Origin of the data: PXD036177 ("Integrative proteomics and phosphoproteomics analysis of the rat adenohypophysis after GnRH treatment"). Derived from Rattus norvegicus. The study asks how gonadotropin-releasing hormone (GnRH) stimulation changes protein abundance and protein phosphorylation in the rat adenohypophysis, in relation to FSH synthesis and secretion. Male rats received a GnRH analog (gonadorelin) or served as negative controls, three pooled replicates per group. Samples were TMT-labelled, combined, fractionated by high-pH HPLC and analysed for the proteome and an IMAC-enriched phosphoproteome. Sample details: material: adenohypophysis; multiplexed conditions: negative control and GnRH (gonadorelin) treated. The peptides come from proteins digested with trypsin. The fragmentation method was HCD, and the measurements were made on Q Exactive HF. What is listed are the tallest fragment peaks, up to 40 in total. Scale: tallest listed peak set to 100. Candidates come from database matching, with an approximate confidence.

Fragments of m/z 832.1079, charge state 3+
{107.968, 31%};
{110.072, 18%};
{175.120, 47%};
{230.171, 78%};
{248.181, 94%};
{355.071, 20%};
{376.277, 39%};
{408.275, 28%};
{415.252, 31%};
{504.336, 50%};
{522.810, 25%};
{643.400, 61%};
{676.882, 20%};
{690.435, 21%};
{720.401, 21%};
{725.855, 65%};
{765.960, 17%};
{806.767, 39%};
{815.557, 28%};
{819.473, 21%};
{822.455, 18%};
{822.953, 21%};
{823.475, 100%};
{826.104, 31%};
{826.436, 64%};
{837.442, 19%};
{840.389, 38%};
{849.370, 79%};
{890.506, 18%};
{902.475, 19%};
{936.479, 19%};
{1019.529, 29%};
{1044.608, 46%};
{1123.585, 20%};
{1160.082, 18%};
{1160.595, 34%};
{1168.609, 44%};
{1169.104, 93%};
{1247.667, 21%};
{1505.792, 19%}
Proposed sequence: [+229.1629]-IK[+229.1629]DNDK[+229.1629]EDGC[+57.0215]FYFR
Match confidence: highly likely
Elemental formula: C103[13C]12H175N24[15N]3O32S | Monoisotopic mass: 2493.2931 Da | Explained intensity: 43% | Bond coverage: 5 of 13 | Neutral mass: 2493.302 Da | Residues whose order the peaks leave open: I1-D3, N4-D5, K6-E7, G9-F13
Ions assigned:
* 175.12 = y1 +R
* 849.37 = y6
* 725.86 = y9 2+ +K[+229.1629]ED
* 840.39 = y11 2+ +ND
* 408.28 = b3 2+ +[+229.1629]-IK[+229.1629]D
* 1044.61 = b5 +ND
* 522.81 = b5 2+
* 765.96 = b7 2+ +K[+229.1629]E
* 823.48 = b8 2+ +D
* 1160.60 = b13 2+
* 826.10 = prec-H2O 3+
* 826.44 = prec-NH3 3+
* 230.17 = cleaved tag